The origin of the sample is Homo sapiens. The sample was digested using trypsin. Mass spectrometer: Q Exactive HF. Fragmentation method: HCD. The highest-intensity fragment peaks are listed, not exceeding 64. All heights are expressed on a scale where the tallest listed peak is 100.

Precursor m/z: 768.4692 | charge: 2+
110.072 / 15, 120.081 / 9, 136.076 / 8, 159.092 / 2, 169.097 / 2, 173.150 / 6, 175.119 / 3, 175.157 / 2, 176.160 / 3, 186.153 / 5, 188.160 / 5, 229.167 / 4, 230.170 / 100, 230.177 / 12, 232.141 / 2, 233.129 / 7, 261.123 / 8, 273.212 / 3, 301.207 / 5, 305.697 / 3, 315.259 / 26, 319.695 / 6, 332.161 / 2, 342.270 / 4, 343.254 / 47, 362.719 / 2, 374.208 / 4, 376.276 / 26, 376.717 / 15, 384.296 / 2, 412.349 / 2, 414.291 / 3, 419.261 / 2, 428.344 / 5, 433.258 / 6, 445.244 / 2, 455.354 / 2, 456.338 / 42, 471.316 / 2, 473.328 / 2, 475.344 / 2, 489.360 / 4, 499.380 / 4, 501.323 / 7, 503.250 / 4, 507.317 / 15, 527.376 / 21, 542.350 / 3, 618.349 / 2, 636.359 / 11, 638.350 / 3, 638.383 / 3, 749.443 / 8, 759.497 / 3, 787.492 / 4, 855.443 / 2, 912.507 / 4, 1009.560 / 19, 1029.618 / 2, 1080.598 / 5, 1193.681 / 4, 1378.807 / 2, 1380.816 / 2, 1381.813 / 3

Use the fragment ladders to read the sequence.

Precursor (2+) at m/z 768.4692: neutral mass 1534.924 Da.

From the C-terminus, the y series, with water plus one proton (19.018) as its origin:
y1 376.276: +357.258 = K(+229.16)
y2 507.317: +131.041 = M
y3 636.359: +129.042 = E
y4 749.443: +113.084 = L/I
y5 912.507: +163.064 = Y
y6 1009.560: +97.053 = P
y7 1080.598: +71.038 = A
y8 1193.681: +113.083 = L/I
Gap from the last y ion to MH+: 342.25 = L/I with the terminal +229.16

Reading the b ions from the N-terminus, with a proton (1.007) as the start:
b1 343.254: +342.247 = L/I with the terminal +229.16
b2 456.338: +113.084 = L/I
b3 527.376: +71.038 = A
b5 787.492: +260.116 = a gap consistent with L/I + M(+15.99), or P + Y
b7 1029.618: +242.126 = a gap consistent with E + L/I
Step from the final b ion to the whole peptide (MH+ - H2O): 488.30 = a gap consistent with K(+229.16) + M

The peptide in the match is (+229.16)-ILAPYLEMK(+229.16), at 1534.920 Da by calculation. The steps do not tell L from I, so the letters chosen there are not shown by the ladders.

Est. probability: 0.99
Fragment matches:
136.076: immonium Y
169.097: internal-AP
230.170: cleaved tag
233.129: internal-PY-28
261.123: internal-PY
315.259: a1
332.161: internal-APY
343.254: b1
374.208: internal-PYL
376.276: y1
428.344: a2
445.244: internal-LAPY
456.338: b2
499.380: a3
503.250: internal-PYLE
507.317: y2
527.376: b3
618.349: y3-18
636.359: y3
749.443: y4
759.497: a5
787.492: b5
912.507: y5
1009.560: y6
1029.618: b7
1080.598: y7
1193.681: y8